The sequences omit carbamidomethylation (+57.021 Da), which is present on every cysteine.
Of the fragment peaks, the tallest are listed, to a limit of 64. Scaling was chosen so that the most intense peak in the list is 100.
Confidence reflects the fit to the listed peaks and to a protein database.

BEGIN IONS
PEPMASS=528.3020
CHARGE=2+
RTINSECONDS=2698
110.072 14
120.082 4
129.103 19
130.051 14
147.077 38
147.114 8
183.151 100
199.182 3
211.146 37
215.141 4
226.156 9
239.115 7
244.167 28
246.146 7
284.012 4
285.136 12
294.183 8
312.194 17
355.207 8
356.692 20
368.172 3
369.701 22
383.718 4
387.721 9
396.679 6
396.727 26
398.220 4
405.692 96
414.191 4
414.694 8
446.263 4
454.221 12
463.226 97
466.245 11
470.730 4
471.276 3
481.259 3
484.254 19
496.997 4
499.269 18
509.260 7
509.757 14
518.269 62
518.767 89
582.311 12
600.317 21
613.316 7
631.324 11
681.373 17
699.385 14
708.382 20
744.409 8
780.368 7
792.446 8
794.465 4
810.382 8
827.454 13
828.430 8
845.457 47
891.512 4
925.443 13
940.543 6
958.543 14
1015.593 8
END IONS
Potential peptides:
1. PLTLFHTVQ (prob. 99%)
Modifications: none
Monoisotopic mass: 1054.5811 Da
Share of listed intensity explained: 39%
Backbone bonds with an ion: 8 of 8
Source protein: Rho GTPase-activating protein 26 (ARHGAP26, Q9UNA1)
Observed mass: 1054.589 Da
Peaks accounted for: 183.15 = a2; 845.46 = y7; 147.08 = y1; 211.15 = b2; 396.73 = b7-H2O^2; 484.25 = y4; 499.27 = TLFH internal; 312.19 = b3; 130.05 = y1-NH3; 958.54 = y8; 110.07 = Imm-H; 827.45 = y7-H2O; 631.32 = y5; 466.25 = y4-H2O; 355.21 = b6^2; 792.45 = b7-H2O; 744.41 = y6; 828.43 = y7-NH3; 294.18 = b3-H2O; 613.32 = y5-H2O; 246.15 = y2; 891.51 = b8-H2O; 446.26 = b8-H2O^2; 398.22 = LFH internal; 120.08 = Imm-F

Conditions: The sample was obtained from Homo sapiens. Tandem mass spectra were obtained by HCD.